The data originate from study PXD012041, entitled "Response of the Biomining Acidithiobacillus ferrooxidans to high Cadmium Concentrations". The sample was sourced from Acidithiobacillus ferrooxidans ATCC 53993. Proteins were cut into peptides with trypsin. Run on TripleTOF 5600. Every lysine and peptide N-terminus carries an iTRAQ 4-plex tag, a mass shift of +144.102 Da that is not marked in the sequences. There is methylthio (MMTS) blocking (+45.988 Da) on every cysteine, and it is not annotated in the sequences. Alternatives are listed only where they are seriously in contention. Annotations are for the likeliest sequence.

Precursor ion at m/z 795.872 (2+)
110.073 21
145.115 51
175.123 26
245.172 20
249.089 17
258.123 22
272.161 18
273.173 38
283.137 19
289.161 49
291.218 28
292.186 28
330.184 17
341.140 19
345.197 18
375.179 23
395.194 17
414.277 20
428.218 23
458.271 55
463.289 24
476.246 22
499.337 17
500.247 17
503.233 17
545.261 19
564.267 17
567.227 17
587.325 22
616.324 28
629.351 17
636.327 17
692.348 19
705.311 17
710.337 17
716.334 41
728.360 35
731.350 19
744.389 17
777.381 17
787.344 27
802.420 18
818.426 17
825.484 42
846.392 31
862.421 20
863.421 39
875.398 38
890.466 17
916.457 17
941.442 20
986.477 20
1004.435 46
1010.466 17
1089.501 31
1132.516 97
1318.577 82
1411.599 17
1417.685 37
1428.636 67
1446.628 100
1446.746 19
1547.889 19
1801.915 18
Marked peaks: [(245.172, "a1"), (273.173, "b1"), (289.161, "y2"), (710.337, "y5-H2O"), (716.334, "b4"), (787.344, "parent-NH3²⁺"), (846.392, "b5-NH3"), (863.421, "b5"), (875.398, "y6"), (1004.435, "y7"), (1010.466, "b6"), (1132.516, "y8"), (1318.577, "y9")]
Suggested sequence: QWQEFFYENR - very high, 99%
Modified residues: only the fixed ones
Molecular formula: C72[13C]3H99N18[15N]O20
Share of listed intensity explained: 30%
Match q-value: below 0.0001
Order taken from the database: Y7-E8, N9-R10